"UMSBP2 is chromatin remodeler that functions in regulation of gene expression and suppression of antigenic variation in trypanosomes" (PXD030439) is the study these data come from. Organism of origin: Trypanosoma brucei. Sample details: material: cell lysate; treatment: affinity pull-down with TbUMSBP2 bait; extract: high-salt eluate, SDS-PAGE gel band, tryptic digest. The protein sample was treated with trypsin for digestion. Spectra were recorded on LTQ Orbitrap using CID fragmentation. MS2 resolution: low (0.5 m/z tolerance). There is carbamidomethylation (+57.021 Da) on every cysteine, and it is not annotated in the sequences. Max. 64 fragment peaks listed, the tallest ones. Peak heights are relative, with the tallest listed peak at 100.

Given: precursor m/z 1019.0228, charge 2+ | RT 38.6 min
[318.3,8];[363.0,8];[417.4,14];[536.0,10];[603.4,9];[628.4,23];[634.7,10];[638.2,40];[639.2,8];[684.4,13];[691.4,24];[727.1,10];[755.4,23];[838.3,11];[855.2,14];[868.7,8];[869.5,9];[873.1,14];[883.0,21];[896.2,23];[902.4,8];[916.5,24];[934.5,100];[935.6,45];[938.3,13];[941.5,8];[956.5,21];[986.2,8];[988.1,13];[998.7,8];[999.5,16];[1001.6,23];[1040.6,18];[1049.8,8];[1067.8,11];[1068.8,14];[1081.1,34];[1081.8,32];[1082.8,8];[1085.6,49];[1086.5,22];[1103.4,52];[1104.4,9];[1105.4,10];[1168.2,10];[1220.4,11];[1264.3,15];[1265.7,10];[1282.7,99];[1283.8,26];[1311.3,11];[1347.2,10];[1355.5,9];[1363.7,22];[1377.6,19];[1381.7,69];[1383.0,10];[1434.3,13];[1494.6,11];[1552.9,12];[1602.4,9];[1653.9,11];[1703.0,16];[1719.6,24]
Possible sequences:
- VEGVTGLVNSFPFSGEVGNK [99%]
Modified residues: none
Calculated mass: 2036.0215 Da
Share of listed intensity explained: 59%
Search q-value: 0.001
Source protein: Uncharacterized protein (Tb11.01.5380, Q382F5)
Organism: Trypanosoma brucei
Measured neutral mass: 2036.031 Da
Stretches of unproven order: V1-G6, P12-S14, G15-E16, G18-K20
Peak labels:
* 318.3 = y3+
* 417.4 = y4+
* 603.4 = y6+
* 628.4 = a7+
* 638.2 = b7-H2O+
* 639.2 = b7-H2O+ 13C
* 691.4 = y13++
* 755.4 = b8+
* 869.5 = b9+
* 916.5 = y9-H2O+
* 934.5 = y9+
* 935.6 = y9+ 13C
* 956.5 = b10+
* 1081.8 = y10+
* 1082.8 = y10+ 13C
* 1085.6 = b11-H2O+
* 1103.4 = b11+
* 1104.4 = b11+ 13C
* 1265.7 = y12-NH3+
* 1282.7 = y12+
* 1283.8 = y12+ 13C
* 1363.7 = y13-H2O+
* 1381.7 = y13+
* 1494.6 = y14+
* 1703.0 = b17-NH3+